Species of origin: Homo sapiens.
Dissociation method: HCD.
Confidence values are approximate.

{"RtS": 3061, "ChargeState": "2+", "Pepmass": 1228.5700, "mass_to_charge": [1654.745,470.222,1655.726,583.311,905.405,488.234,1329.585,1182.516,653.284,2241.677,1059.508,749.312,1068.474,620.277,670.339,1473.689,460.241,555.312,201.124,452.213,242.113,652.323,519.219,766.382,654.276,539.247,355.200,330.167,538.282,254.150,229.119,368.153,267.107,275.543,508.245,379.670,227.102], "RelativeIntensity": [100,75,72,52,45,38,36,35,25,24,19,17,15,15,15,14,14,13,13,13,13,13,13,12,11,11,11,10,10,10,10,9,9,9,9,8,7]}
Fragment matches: [(201.124, "a2"), (227.102, "int PE"), (229.119, "b2"), (330.167, "b3"), (460.241, "a5"), (470.222, "b5-H2O"), (488.234, "b5"), (519.219, "y4"), (583.311, "b6-H2O"), (620.277, "y5"), (670.339, "b7-H2O"), (749.312, "y6"), (905.405, "y8"), (1068.474, "y9"), (1182.516, "y10"), (1329.585, "y11"), (1654.745, "y14")]
Assignment: DITGTLSNPEVFNYGVETHEAY
Probability: 99%
Modified residues: none
Molecular formula: C109H158N26O39
Monoisotopic mass: 2455.1179 Da
Precursor mass error: +3.1 ppm
Intensity explained: 62%
Cleavages seen: 11 of 21
Measured neutral mass: 2455.125 Da